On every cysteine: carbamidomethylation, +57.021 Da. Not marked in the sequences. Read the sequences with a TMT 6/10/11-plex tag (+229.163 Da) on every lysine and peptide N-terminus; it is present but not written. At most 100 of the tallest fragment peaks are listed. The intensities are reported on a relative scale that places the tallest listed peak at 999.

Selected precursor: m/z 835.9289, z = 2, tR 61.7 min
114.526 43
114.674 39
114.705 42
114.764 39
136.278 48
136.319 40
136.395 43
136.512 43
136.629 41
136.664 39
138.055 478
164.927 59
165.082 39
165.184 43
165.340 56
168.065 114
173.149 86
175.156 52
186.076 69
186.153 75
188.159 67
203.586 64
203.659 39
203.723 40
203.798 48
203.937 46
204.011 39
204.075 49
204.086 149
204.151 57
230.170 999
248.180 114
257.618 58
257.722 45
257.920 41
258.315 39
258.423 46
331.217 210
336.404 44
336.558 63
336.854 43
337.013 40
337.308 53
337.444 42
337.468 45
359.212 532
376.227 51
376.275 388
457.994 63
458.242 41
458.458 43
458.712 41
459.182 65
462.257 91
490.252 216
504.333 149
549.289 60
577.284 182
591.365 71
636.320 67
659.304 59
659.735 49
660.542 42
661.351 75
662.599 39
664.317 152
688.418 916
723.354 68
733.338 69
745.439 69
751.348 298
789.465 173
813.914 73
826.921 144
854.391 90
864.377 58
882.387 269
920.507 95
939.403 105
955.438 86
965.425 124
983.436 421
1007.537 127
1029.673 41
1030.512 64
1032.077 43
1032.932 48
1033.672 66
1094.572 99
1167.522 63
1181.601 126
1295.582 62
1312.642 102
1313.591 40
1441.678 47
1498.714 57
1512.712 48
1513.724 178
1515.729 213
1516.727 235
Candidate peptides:
  EMSSSMTPSQK - 99%
Mods: only the fixed ones
Monoisotopic mass: 1669.8421 Da
Error: +0.7 ppm
Source protein: Semaphorin-3A (Sema3a, O08665)
Organism: Mus musculus
Measured neutral mass: 1669.843 Da
Residues the ladder does not order: none
Assignments: cleaved tag at 230.17; y(4) at 688.42; b(1) at 359.21; b(7) at 983.44; y(1) at 376.28; b(5) at 751.35; b(6) at 882.39; b(2) at 490.25; a(1) at 331.22; b(3) at 577.28; y(5) at 789.47; b(4) at 664.32; y(2) at 504.33; p-18(2+) at 826.92; y(7) at 1007.54; y(9) at 1181.60; b(7)-18 at 965.43; y(10) at 1312.64; y(8) at 1094.57; y(6) at 920.51; a(2) at 462.26; a(6) at 854.39; a(7) at 955.44; y(3) at 591.37; b(5)-18 at 733.34; a(5) at 723.35; a(4) at 636.32; b(9) at 1167.52; b(10) at 1295.58; a(3) at 549.29; b(6)-18 at 864.38

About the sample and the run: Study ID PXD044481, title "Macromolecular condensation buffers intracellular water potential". Sample: Mus musculus. Recorded for this sample: material: primary lung fibroblasts; tmt channels: control, hypoosmotic, hyperosmotic, low temperature, high temperature (duplicates) mixed in one run. For digestion, trypsin was used. Mass spectrometer: Q Exactive. Fragmentation method: HCD.